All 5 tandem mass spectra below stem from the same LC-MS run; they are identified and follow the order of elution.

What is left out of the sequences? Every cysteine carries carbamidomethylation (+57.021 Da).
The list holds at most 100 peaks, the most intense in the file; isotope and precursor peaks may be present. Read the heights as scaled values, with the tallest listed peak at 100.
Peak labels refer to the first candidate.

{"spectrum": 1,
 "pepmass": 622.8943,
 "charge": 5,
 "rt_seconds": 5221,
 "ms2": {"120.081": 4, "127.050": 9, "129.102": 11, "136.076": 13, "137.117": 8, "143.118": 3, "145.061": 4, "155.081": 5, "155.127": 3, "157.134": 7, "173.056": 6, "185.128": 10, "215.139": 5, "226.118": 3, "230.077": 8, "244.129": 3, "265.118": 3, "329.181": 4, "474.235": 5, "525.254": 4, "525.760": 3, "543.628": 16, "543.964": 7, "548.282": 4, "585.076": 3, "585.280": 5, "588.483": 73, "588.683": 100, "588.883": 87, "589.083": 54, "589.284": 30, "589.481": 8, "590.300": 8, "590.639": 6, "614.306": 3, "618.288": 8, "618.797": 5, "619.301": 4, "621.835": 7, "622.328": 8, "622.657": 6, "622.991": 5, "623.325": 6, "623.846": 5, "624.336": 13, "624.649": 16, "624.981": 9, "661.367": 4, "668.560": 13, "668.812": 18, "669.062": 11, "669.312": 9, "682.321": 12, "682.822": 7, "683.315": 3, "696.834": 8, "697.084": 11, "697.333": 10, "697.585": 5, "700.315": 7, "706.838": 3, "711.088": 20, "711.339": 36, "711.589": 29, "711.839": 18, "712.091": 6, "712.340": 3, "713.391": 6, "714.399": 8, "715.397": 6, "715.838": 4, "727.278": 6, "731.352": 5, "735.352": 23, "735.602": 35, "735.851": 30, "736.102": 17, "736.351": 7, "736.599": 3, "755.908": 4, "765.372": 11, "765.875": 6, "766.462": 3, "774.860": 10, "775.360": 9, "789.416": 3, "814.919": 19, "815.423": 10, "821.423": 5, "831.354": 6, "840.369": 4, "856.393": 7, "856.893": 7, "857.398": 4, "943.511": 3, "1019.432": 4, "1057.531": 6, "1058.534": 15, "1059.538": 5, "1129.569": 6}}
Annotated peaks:
y9(2+) 525.25
y11(2+) +GE 618.29
y13(2+) +GA 682.32
y15(2+) +GQ 774.86
y16(2+) +Y 856.39
y27(5+) 588.48
b2 +GD 173.06
a2 145.06
immonium Y 136.08
y9(2+) 13C 525.76
y27(5+) 13C 588.68
y27(5+) 13C2 588.88
y27(5+) 13C3 589.08
y13(2+) 13C 682.82
y15(2+) 13C 775.36
y16(2+) 13C 856.89
y16(2+) 13C2 857.40
Suggested sequence: GDPGLGERDWTSKYGQGAGEGSTREWASR
Confidence in the match: 90%
Other contenders: nothing close
Modifications: none
Chemical formula: C131H196N42O47
Mass error: +3.6 ppm
Organism: Homo sapiens

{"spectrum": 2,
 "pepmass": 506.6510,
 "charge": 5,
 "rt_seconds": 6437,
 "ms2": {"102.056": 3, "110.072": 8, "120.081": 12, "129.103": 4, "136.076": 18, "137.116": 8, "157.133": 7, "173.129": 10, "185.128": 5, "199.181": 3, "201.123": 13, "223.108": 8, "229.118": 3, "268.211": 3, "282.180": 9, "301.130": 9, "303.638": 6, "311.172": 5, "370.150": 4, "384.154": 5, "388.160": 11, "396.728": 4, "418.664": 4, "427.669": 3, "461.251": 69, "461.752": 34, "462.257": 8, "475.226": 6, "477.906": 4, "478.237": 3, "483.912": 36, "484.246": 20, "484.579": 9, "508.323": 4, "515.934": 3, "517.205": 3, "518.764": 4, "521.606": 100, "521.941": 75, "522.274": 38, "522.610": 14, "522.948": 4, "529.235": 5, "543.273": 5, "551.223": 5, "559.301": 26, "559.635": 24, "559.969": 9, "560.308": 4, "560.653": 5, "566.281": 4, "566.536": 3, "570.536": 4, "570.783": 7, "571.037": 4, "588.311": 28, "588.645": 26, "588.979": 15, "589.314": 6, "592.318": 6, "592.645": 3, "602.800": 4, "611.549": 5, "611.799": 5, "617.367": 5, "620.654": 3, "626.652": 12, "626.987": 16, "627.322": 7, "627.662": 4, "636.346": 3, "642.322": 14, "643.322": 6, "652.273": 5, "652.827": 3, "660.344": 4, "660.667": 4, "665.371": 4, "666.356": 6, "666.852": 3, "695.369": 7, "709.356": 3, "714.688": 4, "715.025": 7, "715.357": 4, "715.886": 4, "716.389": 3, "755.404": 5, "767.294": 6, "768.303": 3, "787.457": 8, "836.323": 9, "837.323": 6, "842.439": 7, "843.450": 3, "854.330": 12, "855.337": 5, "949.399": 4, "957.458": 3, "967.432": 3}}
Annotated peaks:
y5 636.35
y6(2+) +R 396.73
y7(2+) +E 461.25
y8(2+) +N(+0.98) 518.76
y11(3+) +QRE 483.91
y12(3+) +L 521.61
y13(3+) +L 559.30
y14(3+) +S 588.31
y15(3+) +D 626.65
y16(3+) +T 660.34
y17(3+) +Y 714.69
b3 +SYH 388.16
b4 +Y 551.22
b5 +T 652.27
b6 +D 767.29
b6(2+) 384.15
b7 +S 854.33
b7(2+) 427.67
y10-NH3(2+) 652.83
b3-H2O 370.15
b7-H2O 836.32
b7-H2O(2+) 418.66
b8-H2O 949.40
a2 223.11
int(SL-CO) 173.13
int(SL) 201.12
int(YH) 301.13
int(HYTD) 517.21
int(QREN(+0.98)) 529.24
immonium E 102.06
immonium H 110.07
immonium F 120.08
immonium Y 136.08
y7(2+) 13C 461.75
y7(2+) 13C2 462.26
y11(3+) 13C 484.25
y11(3+) 13C2 484.58
y12(3+) 13C 521.94
y12(3+) 13C2 522.27
y12(3+) 13C3 522.61
y13(3+) 13C 559.64
y13(3+) 13C2 559.97
y13(3+) 13C3 560.31
y14(3+) 13C 588.65
y14(3+) 13C2 588.98
y14(3+) 13C3 589.31
y15(3+) 13C 626.99
y15(3+) 13C2 627.32
y15(3+) 13C3 627.66
y17(3+) 13C 715.03
y17(3+) 13C2 715.36
b6 13C 768.30
b7-H2O 13C 837.32
b7 13C 855.34
Suggested sequence: SYHYTDSLLQREN(+0.98)ERNLFSR
Confidence in the match: 95%
Other contenders: nothing close
Modifications: deamidation on N13
Chemical formula: C109H165N33O37
Mass error: +5.6 ppm
Organism: Homo sapiens

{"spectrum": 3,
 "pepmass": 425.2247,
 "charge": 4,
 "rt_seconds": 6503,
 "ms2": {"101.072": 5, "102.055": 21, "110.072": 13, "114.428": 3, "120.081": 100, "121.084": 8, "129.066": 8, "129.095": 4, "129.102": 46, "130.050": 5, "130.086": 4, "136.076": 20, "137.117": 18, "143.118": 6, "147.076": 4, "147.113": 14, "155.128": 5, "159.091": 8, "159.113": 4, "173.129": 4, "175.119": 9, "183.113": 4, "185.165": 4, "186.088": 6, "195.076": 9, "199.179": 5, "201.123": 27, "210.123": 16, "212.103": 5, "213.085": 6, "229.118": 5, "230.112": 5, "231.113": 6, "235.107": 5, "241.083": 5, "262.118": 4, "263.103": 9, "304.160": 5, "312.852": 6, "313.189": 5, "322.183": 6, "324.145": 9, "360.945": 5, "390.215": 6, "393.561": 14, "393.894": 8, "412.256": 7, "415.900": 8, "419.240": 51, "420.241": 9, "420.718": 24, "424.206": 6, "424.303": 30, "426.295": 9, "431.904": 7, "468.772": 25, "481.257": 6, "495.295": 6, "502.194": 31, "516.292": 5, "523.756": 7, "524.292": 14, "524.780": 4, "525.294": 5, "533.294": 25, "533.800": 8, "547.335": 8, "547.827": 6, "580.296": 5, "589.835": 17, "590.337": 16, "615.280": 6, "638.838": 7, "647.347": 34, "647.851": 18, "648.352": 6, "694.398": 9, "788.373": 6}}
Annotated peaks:
y1 +R 175.12
y2 +F 322.18
y3 +P 419.24
y3(2+) 210.12
y4 +K 547.34
y5 +F 694.40
y7(2+) +NK 468.77
y7(3+) 312.85
y8(2+) +E 533.29
y9(2+) +L 589.84
y9(3+) 393.56
y10(2+) +D 647.35
y10(3+) 431.90
y11(4+) +F 360.95
y8-H2O(2+) 524.29
y8-NH3(2+) 524.78
y10-NH3(2+) 638.84
b2-NH3 241.08
b4-H2O 502.19
b5-H2O 615.28
a1 101.07
a2 230.11
p-H2O(4+) 420.72
int(DL-CO) 201.12
int(DL) 229.12
int(FD-CO) 235.11
int(FD) 263.10
int(NKF) 390.22
immonium E 102.06
immonium F 120.08
immonium F 13C 121.08
y7(3+) 13C 313.19
y9(3+) 13C 393.89
y3 13C 420.24
y8(2+) 13C 533.80
y9(2+) 13C 590.34
y10(2+) 13C 647.85
y10(2+) 13C2 648.35
Suggested sequence: QEFDLENKFKPFR
Confidence in the match: 99%
Other contenders: nothing close
Modifications: none
Chemical formula: C79H116N20O22
Mass error: +7.3 ppm
Organism: Homo sapiens

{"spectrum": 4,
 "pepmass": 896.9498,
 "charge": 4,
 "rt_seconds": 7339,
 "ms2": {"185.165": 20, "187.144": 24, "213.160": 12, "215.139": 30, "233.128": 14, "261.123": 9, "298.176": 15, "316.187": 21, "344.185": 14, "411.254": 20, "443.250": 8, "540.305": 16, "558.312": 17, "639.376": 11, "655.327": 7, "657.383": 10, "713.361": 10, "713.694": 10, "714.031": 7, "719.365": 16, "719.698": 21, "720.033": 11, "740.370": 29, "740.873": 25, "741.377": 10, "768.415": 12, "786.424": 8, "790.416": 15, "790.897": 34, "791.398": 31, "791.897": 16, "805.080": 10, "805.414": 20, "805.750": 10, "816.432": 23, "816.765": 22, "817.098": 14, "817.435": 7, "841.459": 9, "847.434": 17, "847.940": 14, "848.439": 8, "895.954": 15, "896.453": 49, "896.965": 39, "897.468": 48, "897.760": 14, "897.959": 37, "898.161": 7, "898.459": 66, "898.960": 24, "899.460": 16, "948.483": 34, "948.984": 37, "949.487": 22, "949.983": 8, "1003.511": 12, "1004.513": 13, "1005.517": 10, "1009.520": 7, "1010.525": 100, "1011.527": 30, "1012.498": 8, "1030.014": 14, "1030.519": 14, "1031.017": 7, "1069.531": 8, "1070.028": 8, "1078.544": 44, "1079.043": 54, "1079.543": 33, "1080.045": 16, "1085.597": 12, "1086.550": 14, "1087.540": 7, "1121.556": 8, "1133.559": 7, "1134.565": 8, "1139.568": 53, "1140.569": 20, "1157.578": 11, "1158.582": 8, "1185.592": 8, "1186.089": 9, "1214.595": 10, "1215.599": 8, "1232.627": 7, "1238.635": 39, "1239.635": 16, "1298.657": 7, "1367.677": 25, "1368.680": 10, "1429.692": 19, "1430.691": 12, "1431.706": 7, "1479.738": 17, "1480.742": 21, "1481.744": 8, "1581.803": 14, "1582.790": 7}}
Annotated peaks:
y8 1012.50
y12 1479.74
y12(2+) 740.37
y13(2+) +T 790.90
y14(2+) +I 847.43
y16(2+) +TT 948.48
y17(2+) +Y 1030.01
y18(2+) +P 1078.54
y18(3+) 719.37
b2 +IV 213.16
b7 841.46
b9 +NM 1086.55
b10 +A 1157.58
b11 +G 1214.60
b13 +TN 1429.69
b10-H2O 1139.57
a2 185.17
int(TTI-H2O) 298.18
int(TTI) 316.19
y18(3+) 13C 719.70
y18(3+) 13C2 720.03
y12(2+) 13C 740.87
y12(2+) 13C2 741.38
y13(2+) 13C 791.40
y13(2+) 13C2 791.90
y14(2+) 13C 847.94
y14(2+) 13C2 848.44
y16(2+) 13C 948.98
y16(2+) 13C2 949.49
y16(2+) 13C3 949.98
y17(2+) 13C 1030.52
y17(2+) 13C2 1031.02
y18(2+) 13C 1079.04
y18(2+) 13C2 1079.54
y18(2+) 13C3 1080.05
b10-H2O 13C 1140.57
b10 13C 1158.58
b11 13C 1215.60
b13 13C 1430.69
b13 13C2 1431.71
y12 13C 1480.74
y12 13C2 1481.74
Suggested sequence: IVQTYHVNMAGTNPYTTITPQEIN(+0.98)GKWDHVR
Confidence in the match: 98%
Other contenders: nothing close
Modifications: deamidation on N24
Chemical formula: C159H242N44O49S
Mass error: +5.1 ppm
Organism: Homo sapiens

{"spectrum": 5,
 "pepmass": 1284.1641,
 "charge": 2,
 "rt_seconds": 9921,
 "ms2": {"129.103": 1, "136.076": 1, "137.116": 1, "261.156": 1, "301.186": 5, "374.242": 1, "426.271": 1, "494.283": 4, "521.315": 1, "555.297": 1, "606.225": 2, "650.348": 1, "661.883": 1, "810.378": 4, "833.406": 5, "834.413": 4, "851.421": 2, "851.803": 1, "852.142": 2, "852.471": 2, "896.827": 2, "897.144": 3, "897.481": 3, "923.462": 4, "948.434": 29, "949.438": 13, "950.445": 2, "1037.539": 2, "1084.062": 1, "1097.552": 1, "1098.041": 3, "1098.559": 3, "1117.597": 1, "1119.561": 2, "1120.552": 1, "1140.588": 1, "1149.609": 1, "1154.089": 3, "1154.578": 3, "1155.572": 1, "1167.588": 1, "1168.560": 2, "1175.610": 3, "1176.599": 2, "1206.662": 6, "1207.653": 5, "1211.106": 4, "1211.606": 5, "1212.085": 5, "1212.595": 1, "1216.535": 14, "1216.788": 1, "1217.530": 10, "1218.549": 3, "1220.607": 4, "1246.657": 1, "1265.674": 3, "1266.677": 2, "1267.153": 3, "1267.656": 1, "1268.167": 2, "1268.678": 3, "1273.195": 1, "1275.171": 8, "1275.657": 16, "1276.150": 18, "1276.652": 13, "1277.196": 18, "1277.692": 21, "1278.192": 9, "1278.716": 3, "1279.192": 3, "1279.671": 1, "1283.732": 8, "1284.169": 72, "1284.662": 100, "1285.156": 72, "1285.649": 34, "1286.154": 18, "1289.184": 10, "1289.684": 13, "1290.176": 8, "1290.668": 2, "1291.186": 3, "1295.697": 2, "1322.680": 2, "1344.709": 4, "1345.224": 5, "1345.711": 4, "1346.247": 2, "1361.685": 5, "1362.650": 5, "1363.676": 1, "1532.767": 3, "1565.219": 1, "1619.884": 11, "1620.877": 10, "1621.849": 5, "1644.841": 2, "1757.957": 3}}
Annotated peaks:
y2 +NK 261.16
y3 +I 374.24
y4 +F 521.32
y5 +E 650.35
y6 +C 810.38
y7 +L 923.46
y10 +GII 1206.66
y14 1619.88
b5 555.30
b7 +FM 833.41
b8 +D 948.43
b11 +GLK 1246.66
b12 +D 1361.69
b15 +GII 1644.84
b16 +L 1757.96
b19(2+) +CEF 1097.55
b20(2+) +I 1154.09
b21(2+) +N 1211.11
y1-H2O 129.10
p-H2O(2+) 1275.17
p-NH3(2+) 1275.66
p(2+) 1284.17
b7 13C 834.41
b8 13C 949.44
b8 13C2 950.45
b21(2+) 13C 1211.61
p-NH3(2+) 13C 1276.15
p-NH3(2+) 13C2 1276.65
p(2+) 13C 1284.66
p(2+) 13C2 1285.16
p(2+) 13C3 1285.65
y14 13C 1620.88
Suggested sequence: RIGNNFMDGLKDGIILCEFINK
Confidence in the match: 99%
Other contenders: nothing close
Modifications: only the fixed ones
Chemical formula: C113H183N31O33S2
Mass error: +3.9 ppm
Organism: Homo sapiens

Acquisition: Sample origin: Homo sapiens. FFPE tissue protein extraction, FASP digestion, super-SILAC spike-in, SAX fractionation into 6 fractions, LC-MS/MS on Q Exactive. Experimental condition: material: FFPE prostate tissue; extract: whole cell protein extract; method: super-SILAC spike-in, SAX fractionation, Q Exactive. enzyme=trypsin. Fragment ions were generated by HCD.